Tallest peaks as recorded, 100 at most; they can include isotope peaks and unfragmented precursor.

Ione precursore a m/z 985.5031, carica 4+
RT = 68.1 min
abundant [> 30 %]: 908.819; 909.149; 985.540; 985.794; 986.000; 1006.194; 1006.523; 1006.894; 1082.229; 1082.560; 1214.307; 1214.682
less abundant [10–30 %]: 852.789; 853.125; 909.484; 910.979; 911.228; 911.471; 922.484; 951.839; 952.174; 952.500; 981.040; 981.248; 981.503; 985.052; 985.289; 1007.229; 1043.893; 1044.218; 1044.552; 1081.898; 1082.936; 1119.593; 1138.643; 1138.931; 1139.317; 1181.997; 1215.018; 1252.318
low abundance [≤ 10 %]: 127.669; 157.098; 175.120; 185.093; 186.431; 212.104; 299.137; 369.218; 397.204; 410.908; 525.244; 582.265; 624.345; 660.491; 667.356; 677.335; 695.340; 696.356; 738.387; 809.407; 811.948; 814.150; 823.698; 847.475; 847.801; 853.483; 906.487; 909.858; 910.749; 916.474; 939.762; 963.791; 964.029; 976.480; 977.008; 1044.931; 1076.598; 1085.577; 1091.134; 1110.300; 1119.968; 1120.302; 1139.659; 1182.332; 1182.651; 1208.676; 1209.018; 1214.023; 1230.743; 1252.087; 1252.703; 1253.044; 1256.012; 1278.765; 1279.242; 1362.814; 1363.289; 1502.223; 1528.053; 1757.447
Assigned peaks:
  157.098 a2
  175.120 y1
  185.093 b2
  299.137 b3
  582.265 b6
  677.335 b7-H2O
  695.340 b7
  852.789 y22 3+
  853.125 y22 3+ isotope
  908.819 y24 3+
  909.149 y24 3+ isotope
  909.484 y24 3+ 2nd isotope
  951.839 y25 3+
  952.174 y25 3+ isotope
  952.500 y25 3+ 2nd isotope
  1006.194 y26 3+
  1006.523 y26 3+ isotope
  1043.893 y27 3+
  1044.218 y27 3+ isotope
  1044.552 y27 3+ 2nd isotope
  1081.898 y28 3+
  1082.229 y28 3+ isotope
  1082.560 y28 3+ 2nd isotope
  1119.593 y29 3+
Suggested sequence: SPNPEGINIYEPAPPTGPTQRPLETLGNFRGWYIR selected as M+1
Estimated confidence: 75%
Could also be: SPNPEGINIYEPAPPTGPTQRPLETLGN(deam)FRGWYIR, probability 5%; SPNPEGINIYEPAPPTGPTQ(deam)RPLETLGNFRGWYIR, probability 5%
Taxon: Homo sapiens
Measured neutral mass: 3937.983 Da (M+1 peak)

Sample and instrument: Species of origin: Homo sapiens. The protease here was trypsin. Precursors were fragmented using HCD.